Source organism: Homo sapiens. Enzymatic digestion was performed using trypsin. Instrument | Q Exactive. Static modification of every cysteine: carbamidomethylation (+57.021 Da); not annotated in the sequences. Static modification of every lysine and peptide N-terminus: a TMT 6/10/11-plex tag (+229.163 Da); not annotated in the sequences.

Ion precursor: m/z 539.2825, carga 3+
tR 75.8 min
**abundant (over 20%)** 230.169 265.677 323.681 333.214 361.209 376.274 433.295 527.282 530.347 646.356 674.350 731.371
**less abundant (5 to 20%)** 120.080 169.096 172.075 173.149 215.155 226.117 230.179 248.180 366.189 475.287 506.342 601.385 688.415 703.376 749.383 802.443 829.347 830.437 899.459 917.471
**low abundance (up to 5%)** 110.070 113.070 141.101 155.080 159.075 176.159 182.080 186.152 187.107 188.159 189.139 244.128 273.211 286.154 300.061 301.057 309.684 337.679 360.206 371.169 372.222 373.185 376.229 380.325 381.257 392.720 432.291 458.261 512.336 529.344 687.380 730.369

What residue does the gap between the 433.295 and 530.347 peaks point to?
The spacing comes out at 97.052. That corresponds to proline (P), residue mass 97.053.

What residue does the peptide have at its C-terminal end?
The residue is lysine (K).

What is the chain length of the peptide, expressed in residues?
The peptide has 11 residues.

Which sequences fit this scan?
MPS[Phospho]FGVSAPGK, probability 0.99

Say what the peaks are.
120.080 immonium F; 141.101 int AP-CO; 155.080 int PG; 159.075 int SA; 169.096 int AP; 187.107 int VS; 226.117 int APG; 230.169 whole tag; 244.128 int GVS; 265.677 y3(2+); 333.214 a1; 361.209 b1; 376.274 y1; 433.295 y2; 458.261 b2; 512.336 y3-H2O; 527.282 b3-H3PO4; 530.347 y3; 601.385 y4; 674.350 b4-H3PO4; 688.415 y5; 731.371 b5-H3PO4; 829.347 b5; 830.437 b6-H3PO4; 917.471 b7-H3PO4

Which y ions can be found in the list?
y1, y2, y3, y4 and y5.